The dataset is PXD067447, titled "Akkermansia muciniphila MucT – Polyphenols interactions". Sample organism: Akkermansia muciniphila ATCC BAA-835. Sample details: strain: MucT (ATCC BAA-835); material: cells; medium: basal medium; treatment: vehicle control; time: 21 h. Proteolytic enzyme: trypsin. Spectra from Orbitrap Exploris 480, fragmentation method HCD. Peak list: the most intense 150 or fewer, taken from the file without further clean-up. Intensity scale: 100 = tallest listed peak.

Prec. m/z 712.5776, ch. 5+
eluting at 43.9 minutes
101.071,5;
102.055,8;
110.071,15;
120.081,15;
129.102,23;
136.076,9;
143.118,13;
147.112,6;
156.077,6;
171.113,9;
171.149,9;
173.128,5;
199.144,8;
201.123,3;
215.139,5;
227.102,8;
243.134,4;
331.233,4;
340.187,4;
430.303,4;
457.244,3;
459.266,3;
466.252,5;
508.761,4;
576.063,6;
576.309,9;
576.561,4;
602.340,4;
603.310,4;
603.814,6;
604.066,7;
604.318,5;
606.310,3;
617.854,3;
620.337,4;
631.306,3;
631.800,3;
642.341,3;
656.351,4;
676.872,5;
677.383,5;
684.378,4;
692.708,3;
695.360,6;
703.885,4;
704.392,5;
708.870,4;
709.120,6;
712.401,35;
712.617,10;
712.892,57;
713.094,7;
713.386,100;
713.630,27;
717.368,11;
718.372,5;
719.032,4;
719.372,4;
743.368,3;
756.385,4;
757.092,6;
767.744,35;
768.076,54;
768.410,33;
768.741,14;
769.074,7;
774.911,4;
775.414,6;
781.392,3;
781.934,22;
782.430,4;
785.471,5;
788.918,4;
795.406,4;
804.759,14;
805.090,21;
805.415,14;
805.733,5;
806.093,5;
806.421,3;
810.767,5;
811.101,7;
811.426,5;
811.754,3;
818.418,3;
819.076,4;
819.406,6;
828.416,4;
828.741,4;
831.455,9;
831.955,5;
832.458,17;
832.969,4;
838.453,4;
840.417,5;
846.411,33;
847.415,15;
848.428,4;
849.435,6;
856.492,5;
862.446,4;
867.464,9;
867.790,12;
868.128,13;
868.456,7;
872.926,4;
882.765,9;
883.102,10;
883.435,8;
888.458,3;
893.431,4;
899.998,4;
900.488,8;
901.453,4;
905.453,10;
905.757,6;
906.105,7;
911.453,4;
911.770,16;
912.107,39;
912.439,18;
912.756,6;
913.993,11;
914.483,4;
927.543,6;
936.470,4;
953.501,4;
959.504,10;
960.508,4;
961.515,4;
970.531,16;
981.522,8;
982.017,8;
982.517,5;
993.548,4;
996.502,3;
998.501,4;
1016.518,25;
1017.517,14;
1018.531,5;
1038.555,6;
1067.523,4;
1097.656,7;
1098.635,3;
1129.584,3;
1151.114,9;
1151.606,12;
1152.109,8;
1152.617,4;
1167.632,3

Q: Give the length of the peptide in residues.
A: A total of 33 residues.

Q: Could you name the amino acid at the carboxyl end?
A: K, lysine.

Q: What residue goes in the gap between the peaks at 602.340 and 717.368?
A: They sit 115.028 apart, and that matches aspartate (D) (residue mass 115.027).

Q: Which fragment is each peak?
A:
Imm-E: 102.055
Imm-H: 110.071
Imm-F: 120.081
y1-H2O: 129.102
Imm-Y: 136.076
y1: 147.112
y2-NH3: 201.123
y3: 331.233
internal IEP: 340.187
y4: 430.303
b10^2: 508.761
b6: 602.340
y12^2: 617.854
b7: 717.368
b7+i: 718.372
b7+2i: 719.372
y21^3: 767.744
y21^3+i: 768.076
y21^3+2i: 768.410
y21^3+3i: 768.741
y15^2: 774.911
y15^2+i: 775.414
y7: 785.471
y22^3: 810.767
y22^3+i: 811.101
a8: 818.418
b8-H2O: 828.416
y16^2: 831.455
y16^2+i: 831.955
b23^3: 840.417
b8: 846.411
b8+i: 847.415
y8: 856.492
y24^3: 867.464
y17^2: 899.998
y9: 927.543
b9: 959.504
b9+i: 960.508
b9+2i: 961.515
y18^2: 981.522
y18^2+i: 982.017
y18^2+2i: 982.517
b10-H2O: 998.501
b10: 1016.518
b10+i: 1017.517
y11: 1097.656
b11: 1129.584
y21^2: 1151.114
y21^2+i: 1151.606
y21^2+2i: 1152.109
y21^2+3i: 1152.617

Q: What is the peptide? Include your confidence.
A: GGARLFDELGIEPEIYHLNEAHGLAAAFHVLAK
Match confidence: 99%
Could also be: nothing close

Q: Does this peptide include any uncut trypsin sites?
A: Count: 1. Location: after R4.

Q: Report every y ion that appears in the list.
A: y1, y3, y4, y7, y8, y9, y11, y12, y15, y16, y17, y18, y21, y22 and y24.

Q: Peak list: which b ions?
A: b6, b7, b8, b9, b10, b11 and b23.

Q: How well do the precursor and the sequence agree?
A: The mass error is +2.7 ppm, as the calculated m/z is 712.5757.